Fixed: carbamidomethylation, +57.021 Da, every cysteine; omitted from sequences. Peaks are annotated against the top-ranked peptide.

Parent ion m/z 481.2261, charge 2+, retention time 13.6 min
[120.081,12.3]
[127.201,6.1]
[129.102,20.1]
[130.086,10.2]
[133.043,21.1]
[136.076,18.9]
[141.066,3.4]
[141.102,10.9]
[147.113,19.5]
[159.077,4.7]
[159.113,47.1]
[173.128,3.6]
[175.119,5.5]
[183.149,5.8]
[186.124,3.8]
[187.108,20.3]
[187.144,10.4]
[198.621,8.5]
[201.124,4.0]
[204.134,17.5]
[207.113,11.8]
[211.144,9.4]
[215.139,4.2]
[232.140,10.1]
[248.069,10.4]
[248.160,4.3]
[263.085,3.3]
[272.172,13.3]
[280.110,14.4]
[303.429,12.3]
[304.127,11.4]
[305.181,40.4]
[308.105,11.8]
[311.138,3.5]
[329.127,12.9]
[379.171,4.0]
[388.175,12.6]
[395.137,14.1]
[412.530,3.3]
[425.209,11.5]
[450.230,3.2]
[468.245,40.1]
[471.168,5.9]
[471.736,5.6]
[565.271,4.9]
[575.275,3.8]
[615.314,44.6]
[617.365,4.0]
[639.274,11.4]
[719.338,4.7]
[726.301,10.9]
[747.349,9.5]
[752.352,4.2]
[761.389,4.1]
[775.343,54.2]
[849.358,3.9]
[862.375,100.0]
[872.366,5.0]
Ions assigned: 147.113 = y1 +K, 204.134 = y2 +G, 305.181 = y3 +T, 468.245 = y4 +Y, 615.314 = y5 +F, 775.343 = y6 +C, 388.175 = y6^2, 862.375 = y7 +S, 187.108 = b2 +VS, 129.102 = y1-H2O, 130.086 = y1-NH3, 186.124 = y2-H2O, 450.230 = y4-H2O, 379.171 = y6-H2O^2, 329.127 = b3-H2O, 159.113 = a2, 141.066 = TG-H2O internal, 159.077 = TG internal, 248.069 = SC internal, 280.110 = CF-CO internal, 308.105 = CF internal, 311.138 = FY internal, 395.137 = SCF internal, 471.168 = CFY internal, 120.081 = immonium F, 133.043 = immonium C(cam), 136.076 = immonium Y
Possible peptides:
- VSCFYTGK 99%
Calculated monoisotopic mass: 960.4375 Da
Error: +0.1 ppm
Explained intensity: 72%
Cleavages seen: 7 of 7
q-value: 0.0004
Observed mass: 960.438 Da

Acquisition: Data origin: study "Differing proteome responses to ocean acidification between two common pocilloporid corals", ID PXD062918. Organism: Stylophora pistillata. The study asks how two pocilloporid corals, Stylophora pistillata and Pocillopora damicornis, adjust their proteomes to ocean acidification. Colonies were kept for about two months in seawater at control (~480 ppm), moderate (~940 ppm) or high (~2800 ppm) pCO2, and whole-body tissue was analysed by label-free quantitative proteomics with three or more replicates per species and treatment. Tissue lysed in 5% SDS buffer with grinding and sonication, reduced (DTT), alkylated (IAA), ethanol-precipitated, digested with trypsin, C18 SPE desalted; label-free LC-MS/MS on Q Exactive HF (P. damicornis) and Orbitrap Fusion Lumos. The sample: material: whole body tissue; treatment: seawater pCO2 ~480 ppm (control); time: 62 days; medium: seawater at 28 C; method: Q Exactive HF, label-free. Digestion of the proteins employed trypsin. Ions fragmented via HCD.